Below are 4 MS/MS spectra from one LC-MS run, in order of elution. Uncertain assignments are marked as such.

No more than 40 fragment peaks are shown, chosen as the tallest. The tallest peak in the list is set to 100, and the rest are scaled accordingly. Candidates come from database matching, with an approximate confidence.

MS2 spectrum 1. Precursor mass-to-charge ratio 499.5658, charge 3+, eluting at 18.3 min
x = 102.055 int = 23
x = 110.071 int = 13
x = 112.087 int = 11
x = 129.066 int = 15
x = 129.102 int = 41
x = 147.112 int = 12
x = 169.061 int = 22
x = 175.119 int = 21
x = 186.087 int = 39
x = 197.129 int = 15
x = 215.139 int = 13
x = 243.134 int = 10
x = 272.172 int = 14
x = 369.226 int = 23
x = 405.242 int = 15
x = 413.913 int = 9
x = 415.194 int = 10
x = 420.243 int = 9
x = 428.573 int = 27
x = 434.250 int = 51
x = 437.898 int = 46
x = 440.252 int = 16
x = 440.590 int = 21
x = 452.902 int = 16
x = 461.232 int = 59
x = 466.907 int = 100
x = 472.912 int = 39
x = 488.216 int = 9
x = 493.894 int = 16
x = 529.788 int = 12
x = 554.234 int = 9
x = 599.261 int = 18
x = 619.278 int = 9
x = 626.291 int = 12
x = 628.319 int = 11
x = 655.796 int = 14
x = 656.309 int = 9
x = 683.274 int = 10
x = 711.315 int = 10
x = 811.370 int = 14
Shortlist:
  GQIEEQKEMM(ox)EK isolated at M+1 - possible
  GQIEEQKEM(ox)MEK isolated at M+1 - unlikely
Neutral mass: 1495.676 Da (M+1 peak)
Peak annotations (first sequence): 102.055 is immonium E, 129.102 is y1-H2O, 147.112 is y1, 169.061 is b2-NH3, 186.087 is b2, 554.234 is y4, 599.261 is y9(2+), 619.278 is y5-CH4SO, 655.796 is y10(2+), 683.274 is y5, 711.315 is y11-NH3(2+), 811.370 is y6

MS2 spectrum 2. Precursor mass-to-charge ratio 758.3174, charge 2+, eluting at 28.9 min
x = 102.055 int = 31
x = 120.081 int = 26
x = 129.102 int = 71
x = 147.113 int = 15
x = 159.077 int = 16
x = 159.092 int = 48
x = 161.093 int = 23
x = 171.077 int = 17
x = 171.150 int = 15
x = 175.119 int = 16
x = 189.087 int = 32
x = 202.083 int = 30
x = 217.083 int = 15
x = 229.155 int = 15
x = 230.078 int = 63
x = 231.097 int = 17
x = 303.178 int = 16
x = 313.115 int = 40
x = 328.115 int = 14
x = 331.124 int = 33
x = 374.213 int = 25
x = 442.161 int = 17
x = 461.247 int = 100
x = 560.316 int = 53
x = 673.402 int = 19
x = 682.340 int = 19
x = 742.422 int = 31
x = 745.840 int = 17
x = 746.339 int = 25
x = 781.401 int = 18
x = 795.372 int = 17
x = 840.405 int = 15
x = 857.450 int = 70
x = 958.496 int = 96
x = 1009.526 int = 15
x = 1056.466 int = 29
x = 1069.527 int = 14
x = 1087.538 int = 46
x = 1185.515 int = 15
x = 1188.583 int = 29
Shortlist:
  NDTETDS(ph)LVSAQR - confident
Molecular formula: C56H95N18O29P
Share of listed intensity explained: 70%
Neutral mass: 1514.620 Da
Peak annotations: 102.055 is immonium E, 159.077 is SA internal, 175.119 is y1, 189.087 is DT-CO internal, 202.083 is a2, 217.083 is DT internal, 230.078 is b2, 231.097 is TE internal, 303.178 is y2, 313.115 is b3-H2O, 331.124 is b3, 374.213 is y3, 442.161 is b4-H2O, 461.247 is y4, 560.316 is y5, 673.402 is y6, 742.422 is y7-H3PO4, 840.405 is y7, 857.450 is y8-H3PO4, 958.496 is y9-H3PO4, 1056.466 is y9, 1087.538 is y10-H3PO4, 1185.515 is y10, 1188.583 is y11-H3PO4

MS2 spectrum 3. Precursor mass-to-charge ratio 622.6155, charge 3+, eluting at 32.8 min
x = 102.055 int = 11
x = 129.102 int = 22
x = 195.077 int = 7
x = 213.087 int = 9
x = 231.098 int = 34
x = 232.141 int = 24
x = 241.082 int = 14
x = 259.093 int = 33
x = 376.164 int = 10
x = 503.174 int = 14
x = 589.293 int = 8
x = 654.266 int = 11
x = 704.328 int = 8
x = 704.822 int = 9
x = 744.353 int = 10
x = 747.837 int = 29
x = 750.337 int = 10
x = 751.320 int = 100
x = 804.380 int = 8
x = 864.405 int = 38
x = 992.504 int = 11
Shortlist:
  EEISDDNAKLPC(cam)FN(deam)GR - confident
Molecular formula: C77H120N22O30S
Share of listed intensity explained: 80%
Neutral mass: 1864.825 Da
Peak annotations: 102.055 is a1, 231.098 is a2, 232.141 is y2, 241.082 is b2-H2O, 259.093 is b2, 376.164 is y6(2+), 589.293 is y10(2+), 654.266 is y5, 704.328 is y12(2+), 747.837 is y13(2+), 751.320 is y6, 804.380 is y14(2+), 864.405 is y7, 992.504 is y8

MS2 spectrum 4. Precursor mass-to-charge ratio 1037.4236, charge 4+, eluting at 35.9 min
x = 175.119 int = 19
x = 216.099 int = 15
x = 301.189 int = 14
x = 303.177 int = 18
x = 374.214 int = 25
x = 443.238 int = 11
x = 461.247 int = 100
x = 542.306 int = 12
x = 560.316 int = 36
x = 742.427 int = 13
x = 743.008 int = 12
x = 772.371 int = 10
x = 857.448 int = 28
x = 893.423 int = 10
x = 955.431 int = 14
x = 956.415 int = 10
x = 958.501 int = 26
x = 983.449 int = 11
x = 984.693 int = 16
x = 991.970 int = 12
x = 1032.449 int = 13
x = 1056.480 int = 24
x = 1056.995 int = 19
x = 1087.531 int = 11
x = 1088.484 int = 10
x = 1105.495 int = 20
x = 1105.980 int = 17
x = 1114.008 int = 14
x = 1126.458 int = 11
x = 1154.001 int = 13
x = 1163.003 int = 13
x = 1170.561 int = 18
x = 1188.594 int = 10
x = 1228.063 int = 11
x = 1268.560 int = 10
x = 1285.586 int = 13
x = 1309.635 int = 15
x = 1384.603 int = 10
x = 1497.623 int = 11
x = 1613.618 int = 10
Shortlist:
  TGGIGDSRPPSFHPHAGGGS(ph)QENLDNDT(ph)ETDS(ph)LVSAQR - likely
  TGGIGDSRPPSFHPHAGGGS(ph)QENLDNDT(ph)ETDSLVS(ph)AQR - unlikely
Neutral mass: 4145.665 Da
Peak annotations (first sequence): 175.119 is y1, 216.099 is b3, 303.177 is y2, 374.214 is y3, 443.238 is y4-H2O, 461.247 is y4, 542.306 is y5-H2O, 560.316 is y5, 742.427 is y7-H3PO4, 772.371 is b15(2+), 857.448 is y8-H3PO4, 893.423 is b19(2+), 955.431 is y8, 958.501 is y9-H3PO4, 991.970 is b21-H3PO4(2+), 1032.449 is b21-NH3(2+), 1056.480 is y9, 1087.531 is y10-H3PO4, 1105.495 is b22(2+), 1154.001 is b23-NH3(2+), 1268.560 is y11-H3PO4, 1309.635 is b13, 1497.623 is y13-H3PO4

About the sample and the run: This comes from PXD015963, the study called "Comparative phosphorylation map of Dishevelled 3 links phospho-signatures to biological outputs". Origin (species): Homo sapiens. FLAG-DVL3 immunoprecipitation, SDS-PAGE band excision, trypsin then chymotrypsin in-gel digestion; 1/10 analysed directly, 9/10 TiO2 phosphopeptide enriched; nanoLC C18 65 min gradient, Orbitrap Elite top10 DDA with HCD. Sample conditions: strain: HEK293T; material: cells, anti-FLAG immunoprecipitate (DVL3 gel band); genotype: FLAG-DVL3 overexpression; treatment: PLK1 co-expression; extract: TiO2 phosphopeptide enrichment. Proteins were proteolysed with trypsin. MS instrument: LTQ Orbitrap Elite | fragmentation: HCD.